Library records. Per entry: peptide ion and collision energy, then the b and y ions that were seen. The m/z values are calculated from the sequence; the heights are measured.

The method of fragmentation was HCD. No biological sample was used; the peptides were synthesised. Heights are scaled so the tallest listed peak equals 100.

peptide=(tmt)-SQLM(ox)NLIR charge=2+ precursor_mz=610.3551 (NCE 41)
175.1190, 100 [y1]
445.2608, 58 [b2]
558.3448, 51 [b3]
317.2022, 25 [b1]
515.3300, 18 [y4]
819.4232, 14 [b5]
288.2030, 9 [y2]
705.3802, 9 [b4]
401.2871, 8 [y3]
932.5073, 4 [b6]

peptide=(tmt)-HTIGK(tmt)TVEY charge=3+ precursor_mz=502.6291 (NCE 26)
598.3818, 100 [b7^2]
662.9031, 82 [b8^2]
548.8476, 43 [b6^2]
498.3238, 29 [b5^2]
925.5192, 28 [y6]
182.0812, 25 [y1]
468.2768, 15 [b2]
367.2291, 9 [b1]
291.1841, 8 [b3^2]
311.1237, 7 [y2]
234.6420, 6 [b2^2]
581.3608, 4 [b3]
319.6948, 3 [b4^2]
1038.6033, 3 [y7]

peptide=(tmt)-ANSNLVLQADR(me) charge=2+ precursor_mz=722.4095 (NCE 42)
189.1346, 100 [y1]
616.3252, 61 [b4]
729.4092, 54 [b5]
828.4777, 30 [b6]
301.2073, 21 [b1]
415.2502, 15 [b2]
502.2823, 9 [b3]
941.5618, 8 [b7]
1143.6117, 7 [y10]
715.4097, 6 [y6]
375.1987, 5 [y3]
503.2572, 5 [y4]
942.5367, 5 [y8]
1029.5687, 5 [y9]
304.1616, 4 [y2]
1069.6204, 3 [b8]
414.7505, 2 [y7^2]

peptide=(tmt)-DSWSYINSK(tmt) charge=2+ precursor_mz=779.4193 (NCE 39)
345.1971, 100 [b1]
376.2757, 46 [y1]
577.3507, 36 [y3]
463.3078, 32 [y2]
705.3405, 32 [b4]
868.4039, 29 [b5]
432.2292, 28 [b2]
690.4348, 21 [y4]
618.3085, 16 [b3]
940.5301, 14 [y6]
981.4879, 13 [b6]
1213.6415, 13 [y8]
853.4981, 10 [y5]
1095.5309, 6 [b7]
1126.6094, 4 [y7]

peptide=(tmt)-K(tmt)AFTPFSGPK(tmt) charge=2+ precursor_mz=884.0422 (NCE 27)
861.5032, 100 [y6]
906.5813, 85 [b4]
473.3285, 52 [y2]
530.3500, 50 [y3]
587.4281, 44 [b1]
617.3820, 39 [y4]
1180.6564, 32 [y9]
658.4652, 26 [b2]
962.5508, 26 [y7]
1109.6193, 22 [y8]
1237.7345, 20 [b7]
1294.7560, 20 [b8]
647.8817, 17 [b8^2]
1150.7025, 17 [b6]
376.2757, 11 [y1]
696.4080, 8 [b9^2]

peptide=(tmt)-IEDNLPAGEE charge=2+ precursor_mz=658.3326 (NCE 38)
701.3668, 100 [b4]
814.4508, 59 [b5]
587.3238, 45 [b3]
502.2144, 22 [y5]
148.0604, 21 [y1]
343.2543, 13 [b1]
472.2969, 10 [b2]
982.5406, 5 [b7]
334.1245, 4 [y3]
911.5035, 4 [b6]
277.1030, 3 [y2]
405.1616, 3 [y4]
1039.5621, 3 [b8]

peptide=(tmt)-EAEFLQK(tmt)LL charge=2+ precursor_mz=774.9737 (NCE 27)
709.4264, 100 [b8^2]
652.8843, 50 [b7^2]
359.2128, 21 [b1]
559.2925, 17 [b3]
819.4450, 13 [b5]
990.6549, 13 [y6]
430.2499, 11 [b2]
602.4438, 11 [y3]
730.5024, 11 [y4]
706.3609, 9 [b4]
843.5865, 9 [y5]
947.5035, 9 [b6]
1190.7346, 9 [y8]
1119.6975, 5 [y7]

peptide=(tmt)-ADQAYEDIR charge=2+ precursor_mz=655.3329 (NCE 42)
288.2030, 100 [y2]
175.1190, 42 [y1]
416.2343, 29 [b2]
615.3300, 21 [b4]
544.2928, 18 [b3]
1022.4628, 13 [b7]
301.2073, 7 [b1]
778.3933, 7 [b5]
894.4316, 7 [y7]
907.4359, 4 [b6]
403.2299, 3 [y3]
1009.4585, 2 [y8]
766.3730, 1 [y6]

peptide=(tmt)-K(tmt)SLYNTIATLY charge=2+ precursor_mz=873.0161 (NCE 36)
583.3527, 100 [b6^2]
532.8289, 43 [b5^2]
639.8947, 42 [b7^2]
675.4133, 40 [b8^2]
725.9371, 8 [b9^2]
1064.6505, 7 [b5]
1165.6981, 7 [b6]
587.4281, 5 [b1]
295.1652, 4 [y2]
787.5442, 4 [b3]
674.4601, 3 [b2]
950.6075, 3 [b4]
1278.7822, 3 [b7]
182.0812, 2 [y1]
1349.8193, 2 [b8]

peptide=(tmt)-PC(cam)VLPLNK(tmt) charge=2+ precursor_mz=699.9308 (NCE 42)
700.4555, 100 [y4]
487.2536, 72 [b2]
586.3220, 72 [b3]
699.4061, 51 [b4]
490.3187, 27 [y2]
376.2757, 25 [y1]
813.5396, 16 [y5]
603.4027, 9 [y3]
909.5429, 4 [b6]
796.4589, 3 [b5]
912.6080, 3 [y6]
1023.5859, 3 [b7]
327.2230, 2 [b1]
1072.6387, 2 [y7]

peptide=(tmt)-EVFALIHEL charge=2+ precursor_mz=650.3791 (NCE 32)
902.5549, 100 [b6]
789.4708, 99 [b5]
520.3105, 62 [b7^2]
584.8318, 60 [b8^2]
398.2034, 59 [y3]
676.3867, 43 [b4]
605.3496, 9 [b3]
261.1445, 7 [y2]
458.2812, 7 [b2]
511.2875, 6 [y4]
359.2128, 5 [b1]
132.1019, 3 [y1]
1039.6138, 2 [b7]
624.3715, 1 [y5]